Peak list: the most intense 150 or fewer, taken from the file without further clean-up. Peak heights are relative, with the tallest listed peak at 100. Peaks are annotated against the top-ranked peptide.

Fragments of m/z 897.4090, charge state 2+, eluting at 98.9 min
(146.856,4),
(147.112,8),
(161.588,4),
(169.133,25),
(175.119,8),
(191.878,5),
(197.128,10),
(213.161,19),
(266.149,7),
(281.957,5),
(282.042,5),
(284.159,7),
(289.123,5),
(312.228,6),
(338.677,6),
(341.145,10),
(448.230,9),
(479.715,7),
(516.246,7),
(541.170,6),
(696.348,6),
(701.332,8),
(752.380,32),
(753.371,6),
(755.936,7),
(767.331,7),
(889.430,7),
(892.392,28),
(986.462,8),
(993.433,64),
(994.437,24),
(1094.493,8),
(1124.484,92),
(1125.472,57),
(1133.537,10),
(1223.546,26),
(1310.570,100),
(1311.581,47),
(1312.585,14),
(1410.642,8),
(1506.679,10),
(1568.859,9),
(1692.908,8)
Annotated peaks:
- y1 +R, 175.119
- y3 +SW, 448.230
- y7, 892.392
- y8 +T, 993.433
- y9 +M, 1124.484
- y10 +V, 1223.546
- y11 +S, 1310.570
- y13 +PV, 1506.679
- PV-CO internal, 169.133
- PV internal, 197.128
- PVS-H2O internal, 266.149
- PVS internal, 284.159
- y8 13C, 994.437
- y11 13C, 1311.581
- y11 13C2, 1312.585
Matches:
* ADTPVSVMTSNNESWR (0.99)
Modified residues: none
Molecular formula: C74H116N22O28S
Error: -0.9 ppm
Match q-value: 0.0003
Protein match: Phospholipase D family protein (Bd1516, Q6MMV7)
Organism: Bdellovibrio bacteriovorus

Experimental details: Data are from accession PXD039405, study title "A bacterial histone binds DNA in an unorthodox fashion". The sample: organism: Bdellovibrio bacteriovorus; material: cells; extract: whole cell extract; method: Q Exactive, HCD, 120 min gradient. The sample was digested using trypsin. The fragments were produced by HCD.